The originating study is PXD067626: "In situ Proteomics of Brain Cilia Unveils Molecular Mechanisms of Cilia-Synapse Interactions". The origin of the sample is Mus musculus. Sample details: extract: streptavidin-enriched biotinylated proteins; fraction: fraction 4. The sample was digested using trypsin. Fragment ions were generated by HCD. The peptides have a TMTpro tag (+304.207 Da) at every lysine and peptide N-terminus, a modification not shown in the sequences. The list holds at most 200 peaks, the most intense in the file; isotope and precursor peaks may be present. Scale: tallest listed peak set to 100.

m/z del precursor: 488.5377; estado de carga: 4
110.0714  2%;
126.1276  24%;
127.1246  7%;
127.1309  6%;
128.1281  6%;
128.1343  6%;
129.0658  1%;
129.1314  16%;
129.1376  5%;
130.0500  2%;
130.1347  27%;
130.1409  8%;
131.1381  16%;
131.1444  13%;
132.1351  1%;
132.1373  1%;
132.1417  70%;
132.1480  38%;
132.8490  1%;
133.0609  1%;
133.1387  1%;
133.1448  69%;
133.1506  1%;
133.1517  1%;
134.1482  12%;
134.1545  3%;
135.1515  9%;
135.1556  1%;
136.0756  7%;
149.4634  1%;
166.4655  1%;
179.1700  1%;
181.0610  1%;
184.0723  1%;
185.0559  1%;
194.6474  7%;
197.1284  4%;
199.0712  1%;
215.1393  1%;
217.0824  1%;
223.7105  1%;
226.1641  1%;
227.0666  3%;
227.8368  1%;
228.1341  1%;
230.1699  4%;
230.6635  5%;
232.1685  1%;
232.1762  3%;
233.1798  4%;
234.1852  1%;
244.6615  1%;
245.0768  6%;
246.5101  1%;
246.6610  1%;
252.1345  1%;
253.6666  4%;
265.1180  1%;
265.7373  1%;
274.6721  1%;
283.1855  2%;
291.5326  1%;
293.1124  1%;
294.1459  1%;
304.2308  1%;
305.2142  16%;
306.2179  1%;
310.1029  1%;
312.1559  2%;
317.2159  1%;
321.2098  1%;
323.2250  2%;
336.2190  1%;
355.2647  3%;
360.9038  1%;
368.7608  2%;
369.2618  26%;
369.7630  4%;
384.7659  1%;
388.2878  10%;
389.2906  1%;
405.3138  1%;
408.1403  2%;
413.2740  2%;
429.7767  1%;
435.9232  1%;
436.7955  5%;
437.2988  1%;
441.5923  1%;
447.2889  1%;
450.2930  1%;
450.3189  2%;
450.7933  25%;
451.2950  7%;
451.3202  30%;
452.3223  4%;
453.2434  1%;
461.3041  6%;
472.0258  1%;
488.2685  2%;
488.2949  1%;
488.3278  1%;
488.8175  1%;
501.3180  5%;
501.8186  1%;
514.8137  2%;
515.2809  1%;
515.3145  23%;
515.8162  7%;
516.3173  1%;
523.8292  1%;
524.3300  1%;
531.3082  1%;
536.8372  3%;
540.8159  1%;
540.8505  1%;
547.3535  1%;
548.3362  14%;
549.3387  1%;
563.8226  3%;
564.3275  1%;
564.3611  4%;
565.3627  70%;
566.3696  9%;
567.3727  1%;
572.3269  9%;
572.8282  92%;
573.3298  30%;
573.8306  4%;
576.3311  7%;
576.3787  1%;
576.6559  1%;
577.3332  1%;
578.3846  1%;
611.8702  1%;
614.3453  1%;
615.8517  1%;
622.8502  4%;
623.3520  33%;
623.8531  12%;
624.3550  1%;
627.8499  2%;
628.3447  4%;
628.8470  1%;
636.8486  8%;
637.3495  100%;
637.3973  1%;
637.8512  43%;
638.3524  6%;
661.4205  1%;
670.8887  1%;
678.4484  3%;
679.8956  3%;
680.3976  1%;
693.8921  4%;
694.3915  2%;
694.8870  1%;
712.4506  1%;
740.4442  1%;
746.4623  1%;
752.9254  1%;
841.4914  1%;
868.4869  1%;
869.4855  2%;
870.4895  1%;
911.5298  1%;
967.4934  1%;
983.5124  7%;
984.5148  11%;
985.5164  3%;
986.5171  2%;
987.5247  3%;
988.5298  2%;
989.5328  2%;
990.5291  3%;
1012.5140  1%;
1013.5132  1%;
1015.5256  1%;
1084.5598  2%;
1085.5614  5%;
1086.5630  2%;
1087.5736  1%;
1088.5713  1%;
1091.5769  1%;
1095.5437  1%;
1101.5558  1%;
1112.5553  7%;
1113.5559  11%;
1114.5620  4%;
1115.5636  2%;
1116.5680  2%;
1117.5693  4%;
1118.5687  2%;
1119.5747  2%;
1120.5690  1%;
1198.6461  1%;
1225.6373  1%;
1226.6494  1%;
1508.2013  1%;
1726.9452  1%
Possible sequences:
  KYEDEINK	almost certain
Molecular formula: C69[13C]21H146N14[15N]6O26
Precursor error: -1.4 ppm
Bonds covered: 7 of 7
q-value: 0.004
Measured neutral mass: 1950.122 Da
Residues the ladder does not order: none
Labelled peaks: 126.1276: reporter ion, 127.1246: reporter ion, 127.1309: reporter ion, 128.1281: reporter ion, 128.1343: reporter ion, 129.1314: reporter ion, 129.1376: reporter ion, 130.1347: reporter ion, 130.1409: reporter ion, 131.1381: reporter ion, 131.1444: reporter ion, 132.1351: reporter ion, 132.1373: reporter ion, 132.1417: reporter ion, 132.1480: reporter ion, 133.1387: reporter ion, 133.1448: reporter ion, 133.1506: reporter ion, 133.1517: reporter ion, 134.1482: reporter ion, 134.1545: reporter ion, 135.1515: reporter ion, 135.1556: reporter ion, 136.0756: immonium Y, 217.0824: int. ED-CO, 226.1641: y(1)++, 227.0666: int. ED-H2O, 228.1341: int. IN, 245.0768: int. ED, 265.1180: int. YE-CO, 274.6721: y(2)-NH3++, 283.1855: y(2)++, 293.1124: int. YE, 305.2142: intact tag, 306.2179: intact tag iso1, 369.2618: b(1)++, 369.7630: b(1)++ iso1, 408.1403: int. YED, 450.7933: b(2)++, 451.2950: b(2)++ iso1, 451.3202: y(1), 452.3223: y(1) iso1, 453.2434: y(5)-NH3++, 515.3145: b(3)++, 515.8162: b(3)++ iso1, 516.3173: b(3)++ iso2, 547.3535: y(2)-H2O, 548.3362: y(2)-NH3, 549.3387: y(2)-NH3 iso1, 563.8226: b(4)-H2O++, 564.3275: b(4)-H2O++ iso1, 565.3627: y(2), 566.3696: y(2) iso1, 567.3727: y(2) iso2, 572.8282: b(4)++, 573.3298: b(4)++ iso1, 573.8306: b(4)++ iso2, 628.3447: b(5)-H2O++, 628.8470: b(5)-H2O++ iso1, 637.3495: b(5)++, 637.8512: b(5)++ iso1, 638.3524: b(5)++ iso2, 661.4205: y(3)-NH3, 678.4484: y(3), 693.8921: b(6)++, 694.3915: b(6)++ iso1, 694.8870: b(6)++ iso2